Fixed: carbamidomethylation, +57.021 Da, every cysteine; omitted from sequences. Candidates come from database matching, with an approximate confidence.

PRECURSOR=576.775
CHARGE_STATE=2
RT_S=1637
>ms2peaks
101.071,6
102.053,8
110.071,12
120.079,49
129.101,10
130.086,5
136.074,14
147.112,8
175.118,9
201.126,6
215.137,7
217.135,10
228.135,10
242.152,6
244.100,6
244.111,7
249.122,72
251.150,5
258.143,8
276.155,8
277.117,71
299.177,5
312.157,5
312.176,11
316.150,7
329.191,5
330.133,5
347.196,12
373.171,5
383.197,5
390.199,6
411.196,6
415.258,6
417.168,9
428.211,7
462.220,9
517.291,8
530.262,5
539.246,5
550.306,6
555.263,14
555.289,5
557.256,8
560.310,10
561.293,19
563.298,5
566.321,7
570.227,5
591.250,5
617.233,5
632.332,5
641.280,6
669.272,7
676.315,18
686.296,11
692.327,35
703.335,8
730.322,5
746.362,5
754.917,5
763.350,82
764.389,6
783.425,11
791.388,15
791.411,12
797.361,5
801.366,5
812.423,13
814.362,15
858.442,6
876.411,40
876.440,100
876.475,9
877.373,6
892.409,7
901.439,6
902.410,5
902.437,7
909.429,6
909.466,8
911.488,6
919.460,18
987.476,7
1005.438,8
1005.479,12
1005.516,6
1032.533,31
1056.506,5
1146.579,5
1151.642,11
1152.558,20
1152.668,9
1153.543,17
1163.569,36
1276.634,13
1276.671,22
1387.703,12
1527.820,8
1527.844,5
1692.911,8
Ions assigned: 147.112 is y1 +K, 276.155 is y2 +E, 347.196 is y3 +A, 462.220 is y4 +D, 561.293 is y5 +V, 676.315 is y6 +D, 763.350 is y7 +S, 876.440 is y8 +I, 1005.479 is y9 +E, 277.117 is b2 +FE, 390.199 is b3 +I, 129.101 is y1-H2O, 130.086 is y1-NH3, 258.143 is y2-H2O, 373.171 is y7-H2O^2+, 987.476 is y9-H2O, 249.122 is a2, 316.150 is int. ISD, 330.133 is int. DVD, 120.079 is immonium F
Best match: FEISDVDAEK (0.99)
Chemical formula: C50H77N11O20
Explained intensity: 40%
Cleavages seen: 9 of 9
Precursor neutral mass: 1151.535 Da
Stretches of unproven order: none

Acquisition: Source organism: Schistosoma haematobium. Sample details: strain: Egyptian strain. Digested with trypsin. Measurements were performed with TripleTOF 5600 as the instrument.